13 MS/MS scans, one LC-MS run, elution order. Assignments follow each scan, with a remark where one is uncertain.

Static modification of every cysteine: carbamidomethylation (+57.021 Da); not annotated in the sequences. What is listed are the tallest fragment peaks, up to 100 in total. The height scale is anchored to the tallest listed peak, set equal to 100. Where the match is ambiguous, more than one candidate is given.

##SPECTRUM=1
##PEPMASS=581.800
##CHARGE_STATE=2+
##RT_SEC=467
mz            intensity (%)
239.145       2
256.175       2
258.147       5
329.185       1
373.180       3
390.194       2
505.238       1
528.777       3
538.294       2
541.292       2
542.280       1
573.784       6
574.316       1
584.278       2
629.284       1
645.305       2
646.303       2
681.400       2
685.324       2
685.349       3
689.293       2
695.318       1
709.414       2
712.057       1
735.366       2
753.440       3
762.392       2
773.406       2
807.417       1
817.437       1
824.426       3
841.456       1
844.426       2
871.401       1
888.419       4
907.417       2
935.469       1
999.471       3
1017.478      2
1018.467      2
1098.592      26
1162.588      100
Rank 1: RVPM(+15.99)TTADQK
Est. probability: 90%
Fragment assignments:
b2-NH3	239.145
b2	256.175
y2-NH3	258.147
y3	390.194
b5-NH3	584.278
y6-H2O	645.305
y6-NH3	646.303
b6-NH3	685.324
b7	773.406
b8-CH4SO	824.426
b8-NH3	871.401
b8	888.419
y8	907.417
precursor	1162.588

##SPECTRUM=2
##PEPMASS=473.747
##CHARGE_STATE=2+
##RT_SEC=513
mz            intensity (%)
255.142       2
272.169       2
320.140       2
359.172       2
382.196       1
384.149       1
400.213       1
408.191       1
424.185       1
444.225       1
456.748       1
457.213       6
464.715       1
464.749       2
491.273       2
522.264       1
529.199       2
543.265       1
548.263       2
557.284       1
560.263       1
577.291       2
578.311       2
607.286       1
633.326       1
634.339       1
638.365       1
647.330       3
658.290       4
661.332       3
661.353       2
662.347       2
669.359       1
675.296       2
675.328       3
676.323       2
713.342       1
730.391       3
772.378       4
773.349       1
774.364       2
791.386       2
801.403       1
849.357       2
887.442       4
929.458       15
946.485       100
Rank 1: REGNFAPR
Est. probability: 90%
Fragment assignments:
y2-NH3	255.142
y2	272.169
b4	457.213
precursor-H2O(2+)	464.749
b6-NH3	658.290
y6	661.332
b6	675.328
b7	772.378
y7-NH3	773.349
precursor	946.485

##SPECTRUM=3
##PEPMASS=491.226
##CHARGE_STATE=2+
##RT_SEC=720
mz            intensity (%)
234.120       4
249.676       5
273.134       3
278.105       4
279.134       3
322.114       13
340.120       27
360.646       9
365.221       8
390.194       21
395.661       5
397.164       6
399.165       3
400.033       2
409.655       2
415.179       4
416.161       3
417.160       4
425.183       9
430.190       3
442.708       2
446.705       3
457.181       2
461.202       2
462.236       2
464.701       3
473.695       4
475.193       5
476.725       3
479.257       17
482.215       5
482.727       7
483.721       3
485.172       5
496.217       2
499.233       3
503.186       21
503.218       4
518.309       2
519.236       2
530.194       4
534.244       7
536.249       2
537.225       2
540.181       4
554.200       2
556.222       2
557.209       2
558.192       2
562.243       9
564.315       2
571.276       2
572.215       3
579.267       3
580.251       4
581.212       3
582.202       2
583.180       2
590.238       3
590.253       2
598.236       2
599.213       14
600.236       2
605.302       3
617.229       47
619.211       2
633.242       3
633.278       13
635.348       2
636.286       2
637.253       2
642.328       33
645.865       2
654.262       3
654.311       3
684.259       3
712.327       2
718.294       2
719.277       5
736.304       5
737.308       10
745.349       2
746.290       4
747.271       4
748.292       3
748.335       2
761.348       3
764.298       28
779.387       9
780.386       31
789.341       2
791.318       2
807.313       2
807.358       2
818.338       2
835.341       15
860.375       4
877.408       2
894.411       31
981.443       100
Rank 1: SDHYNFAK
Est. probability: 99%
Fragment assignments:
b3-H2O	322.114
b3	340.120
y3	365.221
y6(2+)	390.194
b7-NH3(2+)	409.655
internal YNF	425.183
y4-NH3	462.236
a4	475.193
y4	479.257
precursor-H2O(2+)	482.215
b4-H2O	485.172
internal YNFA	496.217
b4	503.186
internal HYNF	562.243
b5-H2O	599.213
b5	617.229
y5	642.328
a6	736.304
b6-H2O	746.290
b6-NH3	747.271
b6	764.298
y6	779.387
b7	835.341
y7	894.411
precursor	981.443

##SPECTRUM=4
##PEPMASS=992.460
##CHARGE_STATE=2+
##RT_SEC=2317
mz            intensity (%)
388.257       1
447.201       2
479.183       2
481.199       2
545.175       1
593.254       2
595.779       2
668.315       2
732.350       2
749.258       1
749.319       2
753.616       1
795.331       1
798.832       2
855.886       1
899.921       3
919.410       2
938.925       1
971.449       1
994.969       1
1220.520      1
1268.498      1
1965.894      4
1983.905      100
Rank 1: ADSFTANSHTTSNFDIQK
Est. probability: 60%
Fragment assignments:
y3	388.257
b6	593.254
b15(2+)	798.832
b17(2+)	919.410
b12	1220.520
precursor	1983.905

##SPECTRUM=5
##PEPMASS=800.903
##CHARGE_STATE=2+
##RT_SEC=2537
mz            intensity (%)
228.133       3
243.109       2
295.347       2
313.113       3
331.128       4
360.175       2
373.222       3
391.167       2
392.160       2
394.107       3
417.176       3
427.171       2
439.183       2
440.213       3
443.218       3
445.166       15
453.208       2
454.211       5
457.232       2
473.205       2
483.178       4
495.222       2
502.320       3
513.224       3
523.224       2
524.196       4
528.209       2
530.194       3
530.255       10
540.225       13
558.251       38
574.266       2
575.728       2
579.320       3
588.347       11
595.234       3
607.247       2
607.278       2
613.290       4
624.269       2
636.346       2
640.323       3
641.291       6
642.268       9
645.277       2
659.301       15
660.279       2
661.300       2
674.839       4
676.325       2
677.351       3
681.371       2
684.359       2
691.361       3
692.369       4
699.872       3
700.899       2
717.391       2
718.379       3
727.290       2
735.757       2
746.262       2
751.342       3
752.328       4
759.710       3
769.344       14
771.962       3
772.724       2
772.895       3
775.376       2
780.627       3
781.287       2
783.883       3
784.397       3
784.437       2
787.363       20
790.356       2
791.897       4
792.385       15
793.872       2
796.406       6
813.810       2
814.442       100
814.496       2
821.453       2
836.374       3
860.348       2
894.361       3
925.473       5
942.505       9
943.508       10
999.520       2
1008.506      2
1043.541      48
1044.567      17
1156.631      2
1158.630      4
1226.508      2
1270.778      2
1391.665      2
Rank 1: DSQNLTQPESNVLR
Est. probability: 99%
Fragment assignments:
internal NL	228.133
internal QN	243.109
b3-H2O	313.113
b3	331.128
a4	417.176
b4	445.166
a5	530.255
b5	558.251
y5	588.347
b6-H2O	641.291
b6-NH3	642.268
b6	659.301
y12-NH3(2+)	691.361
y12(2+)	699.872
y6	717.391
b7-H2O	769.344
b7	787.363
precursor-H2O(2+)	791.897
precursor-NH3(2+)	792.385
y7	814.442
y8-NH3	925.473
y8	942.505
y8 iso1	943.508
y9	1043.541
y10	1156.631

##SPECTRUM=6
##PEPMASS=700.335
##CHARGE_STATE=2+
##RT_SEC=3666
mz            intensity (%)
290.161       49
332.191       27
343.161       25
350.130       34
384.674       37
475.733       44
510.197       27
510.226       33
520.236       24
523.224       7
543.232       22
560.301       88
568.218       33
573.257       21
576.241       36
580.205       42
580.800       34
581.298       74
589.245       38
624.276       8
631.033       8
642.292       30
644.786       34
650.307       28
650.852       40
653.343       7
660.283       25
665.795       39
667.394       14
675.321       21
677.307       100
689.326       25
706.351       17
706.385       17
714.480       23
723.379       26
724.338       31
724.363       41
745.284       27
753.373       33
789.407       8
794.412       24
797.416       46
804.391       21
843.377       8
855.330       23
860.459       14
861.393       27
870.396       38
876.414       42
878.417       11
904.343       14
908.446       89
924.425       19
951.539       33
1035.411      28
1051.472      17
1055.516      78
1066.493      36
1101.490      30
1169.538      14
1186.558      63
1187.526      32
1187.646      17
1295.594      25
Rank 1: NVMFNAYDIANK
Est. probability: 99%
Fragment assignments:
y3	332.191
y5	560.301
b5-NH3	589.245
b6-NH3	660.283
b6	677.307
y6-NH3	706.351
y6	723.379
y7	794.412
y8	908.446
b9-NH3	1051.472
y9	1055.516
y10-NH3	1169.538
y10	1186.558

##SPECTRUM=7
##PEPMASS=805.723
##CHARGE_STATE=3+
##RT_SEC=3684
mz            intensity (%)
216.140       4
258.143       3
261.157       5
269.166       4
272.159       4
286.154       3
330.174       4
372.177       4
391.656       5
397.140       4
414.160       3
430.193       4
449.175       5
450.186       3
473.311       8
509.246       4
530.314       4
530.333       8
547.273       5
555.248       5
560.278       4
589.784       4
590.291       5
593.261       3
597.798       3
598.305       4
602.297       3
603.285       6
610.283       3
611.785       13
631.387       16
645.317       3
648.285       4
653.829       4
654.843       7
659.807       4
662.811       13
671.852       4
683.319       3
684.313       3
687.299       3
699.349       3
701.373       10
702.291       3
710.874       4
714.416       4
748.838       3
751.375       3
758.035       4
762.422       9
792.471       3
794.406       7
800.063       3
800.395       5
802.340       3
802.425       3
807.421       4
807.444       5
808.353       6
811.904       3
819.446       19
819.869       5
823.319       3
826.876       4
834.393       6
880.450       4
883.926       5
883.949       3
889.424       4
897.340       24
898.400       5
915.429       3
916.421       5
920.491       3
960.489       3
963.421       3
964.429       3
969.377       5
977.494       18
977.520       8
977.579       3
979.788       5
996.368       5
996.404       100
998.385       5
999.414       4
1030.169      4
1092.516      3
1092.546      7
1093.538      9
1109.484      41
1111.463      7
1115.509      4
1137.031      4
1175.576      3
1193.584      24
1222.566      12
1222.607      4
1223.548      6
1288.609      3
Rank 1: HTNANEDDVLITDGTGMTGVINK
Est. probability: 99%
Fragment assignments:
internal TGV	258.143
y2	261.157
b7(2+)	391.656
b8(2+)	449.175
y4	473.311
y5	530.333
b10(2+)	555.248
b11-NH3(2+)	603.285
b11(2+)	611.785
y6	631.387
y13-NH3(2+)	645.317
y13(2+)	653.829
y14-H2O(2+)	701.373
y7	762.422
y8-NH3	802.425
y8	819.446
b8	897.340
y9	920.491
y10-NH3	960.489
b19-NH3(2+)	963.421
y10	977.520
b9	996.404
y11	1092.546
b10	1109.484
y12-H2O	1175.576
y12	1193.584
b11	1222.566

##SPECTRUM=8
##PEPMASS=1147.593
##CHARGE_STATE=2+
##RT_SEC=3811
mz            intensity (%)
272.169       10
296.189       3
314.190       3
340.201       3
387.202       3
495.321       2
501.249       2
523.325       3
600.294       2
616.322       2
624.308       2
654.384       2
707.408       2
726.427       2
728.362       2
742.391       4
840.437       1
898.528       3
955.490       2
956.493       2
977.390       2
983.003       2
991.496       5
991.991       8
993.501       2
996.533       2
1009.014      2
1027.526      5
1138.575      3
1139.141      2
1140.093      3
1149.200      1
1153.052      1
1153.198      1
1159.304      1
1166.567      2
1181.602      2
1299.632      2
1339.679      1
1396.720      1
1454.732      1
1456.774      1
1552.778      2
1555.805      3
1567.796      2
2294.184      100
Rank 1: AGIAPLTTDGVNASAGGVQINDPR
Est. probability: 90%
Fragment assignments:
y2	272.169
y3	387.202
y4	501.249
b6	523.325
b8-H2O	707.408
y6	742.391
b9	840.437
y9	955.490
y9 iso1	956.493
y20-NH3(2+)	983.003
y20(2+)	991.496
y20(2+) iso1	991.991
b11	996.533
precursor-H2O(2+)	1138.575
b13	1181.602
b15	1339.679
b16	1396.720
y15	1454.732
b18	1552.778

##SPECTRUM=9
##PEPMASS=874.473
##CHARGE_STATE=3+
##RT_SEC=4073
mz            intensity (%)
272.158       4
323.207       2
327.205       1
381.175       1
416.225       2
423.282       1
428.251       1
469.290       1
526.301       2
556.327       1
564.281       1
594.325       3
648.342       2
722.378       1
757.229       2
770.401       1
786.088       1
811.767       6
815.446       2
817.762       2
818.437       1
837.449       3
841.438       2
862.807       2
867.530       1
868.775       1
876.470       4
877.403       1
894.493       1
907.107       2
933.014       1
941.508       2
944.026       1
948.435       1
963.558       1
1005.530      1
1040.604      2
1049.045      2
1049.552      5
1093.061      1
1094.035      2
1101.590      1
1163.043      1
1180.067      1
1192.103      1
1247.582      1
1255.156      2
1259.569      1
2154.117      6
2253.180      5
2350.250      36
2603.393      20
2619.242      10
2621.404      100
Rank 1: IGTPVGSQTVVDANGYVKIYPVSTR
Est. probability: 90%
Fragment assignments:
b3	272.158
internal QTVV	428.251
b7-H2O	594.325
y6	722.378
y23(3+)	817.762
y7-NH3	818.437
b9	841.438
y17(2+)	941.508
y8	963.558
y18(2+)	1005.530
y19(2+)	1049.045
y20	2154.117
y21	2253.180
y22	2350.250

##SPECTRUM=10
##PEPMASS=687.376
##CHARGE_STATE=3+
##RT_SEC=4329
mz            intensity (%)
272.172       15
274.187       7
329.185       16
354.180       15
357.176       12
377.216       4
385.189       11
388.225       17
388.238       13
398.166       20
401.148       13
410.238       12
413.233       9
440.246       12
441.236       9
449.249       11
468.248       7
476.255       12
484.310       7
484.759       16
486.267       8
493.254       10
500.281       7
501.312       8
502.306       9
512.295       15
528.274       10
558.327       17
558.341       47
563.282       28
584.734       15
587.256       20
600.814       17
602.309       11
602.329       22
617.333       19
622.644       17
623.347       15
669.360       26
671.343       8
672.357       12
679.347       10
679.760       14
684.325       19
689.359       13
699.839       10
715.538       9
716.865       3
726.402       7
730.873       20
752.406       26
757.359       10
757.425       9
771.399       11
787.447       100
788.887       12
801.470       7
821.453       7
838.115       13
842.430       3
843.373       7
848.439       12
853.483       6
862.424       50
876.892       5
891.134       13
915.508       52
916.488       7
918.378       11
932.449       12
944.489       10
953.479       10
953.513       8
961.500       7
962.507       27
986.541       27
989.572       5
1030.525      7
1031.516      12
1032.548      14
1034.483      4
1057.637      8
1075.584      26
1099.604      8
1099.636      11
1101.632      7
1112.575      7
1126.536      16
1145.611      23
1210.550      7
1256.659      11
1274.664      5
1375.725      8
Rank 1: FKTADLGEVLAQTQGINVR
Est. probability: 99%
Fragment assignments:
y2	274.187
internal ADLG	357.176
b3	377.216
y3	388.225
y8-H2O(2+)	449.249
y9-H2O(2+)	484.759
y4	501.312
y5	558.341
b5	563.282
y6-NH3	669.360
b13-NH3(2+)	679.347
b15-H2O(2+)	771.399
y7	787.447
b8	862.424
y8	915.508
b9-NH3	944.489
b9	961.500
y9	986.541
y10	1099.636
b11	1145.611
b12-NH3	1256.659

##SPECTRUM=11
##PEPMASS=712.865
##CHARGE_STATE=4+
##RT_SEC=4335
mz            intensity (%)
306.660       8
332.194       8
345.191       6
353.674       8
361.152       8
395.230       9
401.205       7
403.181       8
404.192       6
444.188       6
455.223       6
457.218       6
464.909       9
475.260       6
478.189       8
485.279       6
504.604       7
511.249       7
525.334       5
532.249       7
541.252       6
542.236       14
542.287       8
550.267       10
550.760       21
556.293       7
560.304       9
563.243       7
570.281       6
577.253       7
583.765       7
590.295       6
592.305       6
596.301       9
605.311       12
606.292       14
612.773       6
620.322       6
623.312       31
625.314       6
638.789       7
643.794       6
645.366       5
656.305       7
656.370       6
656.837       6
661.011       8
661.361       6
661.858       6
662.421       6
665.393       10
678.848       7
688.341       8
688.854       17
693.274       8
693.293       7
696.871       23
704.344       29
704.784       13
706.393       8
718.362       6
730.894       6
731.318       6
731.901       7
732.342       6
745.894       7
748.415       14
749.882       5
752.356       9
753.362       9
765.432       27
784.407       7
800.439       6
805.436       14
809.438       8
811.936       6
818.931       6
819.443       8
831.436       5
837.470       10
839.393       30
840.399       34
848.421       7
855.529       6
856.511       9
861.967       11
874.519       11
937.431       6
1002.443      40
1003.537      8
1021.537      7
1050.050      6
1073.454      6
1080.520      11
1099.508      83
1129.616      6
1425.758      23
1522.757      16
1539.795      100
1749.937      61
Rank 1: LAFKGFTANKNEAFPIPYSEFNNTK
Est. probability: 90%
Fragment assignments:
b3	332.194
b13(3+)	464.909
y9-H2O(2+)	541.252
y9(2+)	550.267
y5-H2O	605.311
y5-NH3	606.292
y5	623.312
b12(2+)	661.361
b12(2+) iso1	661.858
b13-NH3(2+)	688.341
b13(2+)	696.871
b7-NH3	748.415
y6	752.356
b7	765.432
b15(2+)	818.931
b8-NH3	819.443
y7	839.393
y8	1002.443
y9	1099.508
b14-NH3	1522.757
b14	1539.795
b16	1749.937

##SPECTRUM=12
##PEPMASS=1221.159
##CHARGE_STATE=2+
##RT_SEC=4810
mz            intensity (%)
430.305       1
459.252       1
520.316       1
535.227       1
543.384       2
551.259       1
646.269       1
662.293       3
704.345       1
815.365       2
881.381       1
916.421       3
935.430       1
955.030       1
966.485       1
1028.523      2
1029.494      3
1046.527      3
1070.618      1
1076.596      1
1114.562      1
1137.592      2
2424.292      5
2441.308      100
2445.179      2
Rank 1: QYQNQGLTLPDLINEGNLGLIK
Est. probability: 60%
Fragment assignments:
y4	430.305
y5	543.384
b5	662.293
b7-NH3	815.365
b8-NH3	916.421
b9-H2O	1028.523
b9-NH3	1029.494
b9	1046.527
y10	1070.618
precursor	2441.308

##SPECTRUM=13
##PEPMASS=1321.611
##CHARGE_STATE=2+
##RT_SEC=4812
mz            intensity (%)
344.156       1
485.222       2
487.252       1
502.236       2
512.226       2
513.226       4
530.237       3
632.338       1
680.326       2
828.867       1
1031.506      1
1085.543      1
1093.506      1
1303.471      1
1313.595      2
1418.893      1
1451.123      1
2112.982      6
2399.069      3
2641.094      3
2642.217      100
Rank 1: GWNTAPYLGASEFYLEYGDFDVK
Est. probability: 60%
Fragment assignments:
b5-H2O	512.226
b5	530.237
y6	680.326
b10	1031.506
y18	2112.982
precursor	2642.217

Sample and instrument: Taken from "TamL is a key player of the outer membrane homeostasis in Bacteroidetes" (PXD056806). Species of origin: Flavobacterium johnsoniae. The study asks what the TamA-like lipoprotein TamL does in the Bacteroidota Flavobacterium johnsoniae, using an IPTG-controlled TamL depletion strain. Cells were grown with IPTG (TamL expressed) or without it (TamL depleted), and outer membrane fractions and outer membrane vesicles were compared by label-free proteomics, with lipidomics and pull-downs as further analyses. The sample: medium: CYE medium. Enzyme: trypsin. The mass spectrometer used for acquisition was timsTOF Pro.